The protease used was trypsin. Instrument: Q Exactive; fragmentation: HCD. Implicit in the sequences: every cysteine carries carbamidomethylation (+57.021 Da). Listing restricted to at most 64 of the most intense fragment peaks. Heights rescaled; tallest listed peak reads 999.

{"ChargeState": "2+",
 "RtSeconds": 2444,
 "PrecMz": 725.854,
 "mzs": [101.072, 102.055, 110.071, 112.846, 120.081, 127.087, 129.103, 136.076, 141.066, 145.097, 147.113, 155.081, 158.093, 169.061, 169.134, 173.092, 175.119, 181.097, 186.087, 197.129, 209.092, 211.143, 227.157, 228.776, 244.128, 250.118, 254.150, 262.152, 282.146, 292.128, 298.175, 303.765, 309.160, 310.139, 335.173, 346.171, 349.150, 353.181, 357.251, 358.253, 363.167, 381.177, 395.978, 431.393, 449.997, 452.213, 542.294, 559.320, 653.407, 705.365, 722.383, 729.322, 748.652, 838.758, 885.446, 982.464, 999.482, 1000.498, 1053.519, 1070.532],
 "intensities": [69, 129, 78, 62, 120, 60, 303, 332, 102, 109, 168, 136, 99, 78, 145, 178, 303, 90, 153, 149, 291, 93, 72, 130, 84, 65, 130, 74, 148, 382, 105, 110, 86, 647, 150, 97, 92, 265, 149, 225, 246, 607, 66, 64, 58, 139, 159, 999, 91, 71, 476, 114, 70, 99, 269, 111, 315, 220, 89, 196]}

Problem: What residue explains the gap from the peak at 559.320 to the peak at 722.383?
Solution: The separation is 163.063, consistent with tyrosine (Y) at residue mass 163.063.

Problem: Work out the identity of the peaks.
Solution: 559.320: y5; 310.139: b3; 381.177: b4; 722.383: y6; 292.128: b3-H2O; 136.076: immonium Y; 999.482: y8; 175.119: y1; 209.092: b2; 885.446: y7; 353.181: y6-NH3++; 363.167: b4-H2O; 1070.532: y9; 173.092: TA internal; 542.294: y5-NH3; 186.087: AN internal; 197.129: PV internal; 282.146: a3; 169.134: PV-CO internal; 452.213: b5; 155.081: TA-H2O internal; 729.322: b7; 982.464: y8-NH3; 145.097: TA-CO internal; 298.175: PVT internal; 158.093: y1-NH3; 346.171: y3-NH3; 349.150: ANY internal; 181.097: a2; 244.128: TAA internal; 262.152: y2; 705.365: y6-NH3; 101.072: immonium Q

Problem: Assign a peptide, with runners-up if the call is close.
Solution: [Gln->pyro-Glu]-QPTAANYYPVTSR
Certainty: 99%

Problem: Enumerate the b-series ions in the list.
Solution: b2, b3, b4, b5 and b7.

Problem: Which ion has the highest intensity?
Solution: The signal at m/z 559.320 is annotated y5: the last 5 residues (PVTSR), charge 1+.

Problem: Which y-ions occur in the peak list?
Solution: y1, y2, y5, y6, y7, y8 and y9.